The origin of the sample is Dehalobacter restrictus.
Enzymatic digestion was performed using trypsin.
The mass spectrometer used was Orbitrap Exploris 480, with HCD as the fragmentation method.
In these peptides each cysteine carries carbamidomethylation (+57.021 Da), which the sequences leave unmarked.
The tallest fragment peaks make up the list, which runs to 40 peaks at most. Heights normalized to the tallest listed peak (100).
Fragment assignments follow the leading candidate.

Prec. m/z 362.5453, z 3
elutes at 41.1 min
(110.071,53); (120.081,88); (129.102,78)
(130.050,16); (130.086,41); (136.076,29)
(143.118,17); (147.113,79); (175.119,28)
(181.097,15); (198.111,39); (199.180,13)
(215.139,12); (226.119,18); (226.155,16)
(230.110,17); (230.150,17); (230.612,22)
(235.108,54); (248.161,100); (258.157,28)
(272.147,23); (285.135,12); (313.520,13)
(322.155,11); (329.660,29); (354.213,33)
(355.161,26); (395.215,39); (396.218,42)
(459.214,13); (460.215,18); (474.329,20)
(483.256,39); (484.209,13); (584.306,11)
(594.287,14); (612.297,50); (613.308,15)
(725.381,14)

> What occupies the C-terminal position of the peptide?
Lysine, K.

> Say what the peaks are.
248.161 [y2+]; 147.113 [y1+]; 129.102 [y1-H2O+]; 612.297 [b6+]; 130.086 [y1-NH3+]; 483.256 [b5+]; 354.213 [b4+]; 355.161 [internal PGAE]; 474.329 [y4+]; 226.119 [internal PGA]; 230.150 [y2-H2O+]; 226.155 [b2+]; 594.287 [b6-H2O+]; 725.381 [b7+]; 584.306 [a6+]

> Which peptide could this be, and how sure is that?
KPGAEELITK 99%

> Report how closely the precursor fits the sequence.
The m/z should be 362.5449 in theory, so the error is +1.1 ppm.

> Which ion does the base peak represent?
m/z 248.161 corresponds to y2+, i.e. the last 2 residues (TK), charge 1+.